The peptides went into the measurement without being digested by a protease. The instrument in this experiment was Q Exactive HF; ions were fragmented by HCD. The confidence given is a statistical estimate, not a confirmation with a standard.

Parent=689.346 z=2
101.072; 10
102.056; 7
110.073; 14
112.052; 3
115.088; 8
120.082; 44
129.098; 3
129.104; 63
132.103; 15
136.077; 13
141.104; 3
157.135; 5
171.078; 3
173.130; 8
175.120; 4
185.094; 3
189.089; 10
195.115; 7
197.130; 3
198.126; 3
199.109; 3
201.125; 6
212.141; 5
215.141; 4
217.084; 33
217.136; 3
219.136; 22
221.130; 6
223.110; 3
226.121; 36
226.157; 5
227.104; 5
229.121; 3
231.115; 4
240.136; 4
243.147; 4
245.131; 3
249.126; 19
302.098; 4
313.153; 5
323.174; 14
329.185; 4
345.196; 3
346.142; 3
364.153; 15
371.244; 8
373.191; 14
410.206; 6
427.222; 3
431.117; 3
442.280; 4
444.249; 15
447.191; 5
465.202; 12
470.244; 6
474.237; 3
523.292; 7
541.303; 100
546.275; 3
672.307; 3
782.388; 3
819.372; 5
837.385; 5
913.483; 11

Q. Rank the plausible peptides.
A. SEFTPQFPPQSL
Match confidence: high

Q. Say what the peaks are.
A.
ion	m/z
imm(Q)	101.072
imm(E)	102.056
imm(F)	120.082
y1	132.103
a2	189.089
int(PP)	195.115
int(PQ-CO)	198.126
int(TP)	199.109
y2-H2O	201.125
b2	217.084
int(FP-CO)	217.136
y2	219.136
int(FT-CO)	221.130
int(PQ)	226.121
int(FT-H2O)	231.115
int(FP)	245.131
int(FT)	249.126
int(PQS)	313.153
int(PPQ)	323.174
y3-H2O	329.185
b3-H2O	346.142
b3	364.153
int(PQF)	373.191
int(PPQS)	410.206
y4-NH3	427.222
y4	444.249
b4-H2O	447.191
b4	465.202
int(PQFP)	470.244
int(FTPQ)	474.237
y5-H2O	523.292
y5	541.303
b6-H2O	672.307
b7-H2O	819.372
b7	837.385
y8	913.483

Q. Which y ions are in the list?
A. y1, y2, y4, y5 and y8.

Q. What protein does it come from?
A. TOX high mobility group box family member 3 (TOX3, O15405), residues 100 to 111.

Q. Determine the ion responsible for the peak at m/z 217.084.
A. The signal at m/z 217.084 is annotated b2: the first 2 residues (SE), charge 1+.